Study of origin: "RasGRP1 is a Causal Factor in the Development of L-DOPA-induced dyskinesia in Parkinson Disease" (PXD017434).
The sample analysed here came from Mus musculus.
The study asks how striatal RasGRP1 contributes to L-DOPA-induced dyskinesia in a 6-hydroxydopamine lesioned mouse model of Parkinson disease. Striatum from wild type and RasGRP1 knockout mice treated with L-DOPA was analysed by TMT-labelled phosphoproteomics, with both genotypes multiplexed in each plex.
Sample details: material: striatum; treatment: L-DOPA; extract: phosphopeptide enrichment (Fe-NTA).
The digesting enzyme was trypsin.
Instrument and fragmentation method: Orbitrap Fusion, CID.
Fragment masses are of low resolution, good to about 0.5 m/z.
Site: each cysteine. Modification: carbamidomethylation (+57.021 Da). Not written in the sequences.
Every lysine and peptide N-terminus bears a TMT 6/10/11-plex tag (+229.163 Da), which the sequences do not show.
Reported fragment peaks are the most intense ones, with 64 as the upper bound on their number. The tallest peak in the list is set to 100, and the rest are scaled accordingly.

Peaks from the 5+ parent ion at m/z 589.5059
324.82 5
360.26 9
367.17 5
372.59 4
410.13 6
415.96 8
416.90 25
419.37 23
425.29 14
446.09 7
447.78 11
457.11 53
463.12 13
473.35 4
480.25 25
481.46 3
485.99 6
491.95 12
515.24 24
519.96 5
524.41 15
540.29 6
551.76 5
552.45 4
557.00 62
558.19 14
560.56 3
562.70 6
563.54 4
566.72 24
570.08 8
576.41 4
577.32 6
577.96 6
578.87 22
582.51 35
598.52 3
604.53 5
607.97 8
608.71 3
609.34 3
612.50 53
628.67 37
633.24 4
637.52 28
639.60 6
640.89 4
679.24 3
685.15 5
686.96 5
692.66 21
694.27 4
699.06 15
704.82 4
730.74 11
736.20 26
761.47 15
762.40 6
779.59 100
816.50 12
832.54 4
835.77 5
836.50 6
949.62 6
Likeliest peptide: HIPAALPVSGTLSSS[Phospho]NPDLLQSHHR [45%]; else HIPAALPVSGTLSS[Phospho]SNPDLLQSHHR [25%]; else HIPAALPVSGTLSSSNPDLLQS[Phospho]HHR [20%]; else HIPAALPVSGTLS[Phospho]SSNPDLLQSHHR [5%]
Source protein: Rap guanine nucleotide exchange factor 2 (Rapgef2, Q8CHG7); Protein positions: 571-595
Marked peaks, taking the likeliest candidate: {"360.26": "b5(2+)", "367.17": "b1", "416.90": "b6(2+)", "480.25": "b2", "577.32": "b3", "637.52": "b11(2+)", "686.96": "y12-98(2+)", "692.66": "y11(2+)", "736.20": "y12(2+)", "779.59": "y13(2+)", "832.54": "b6"}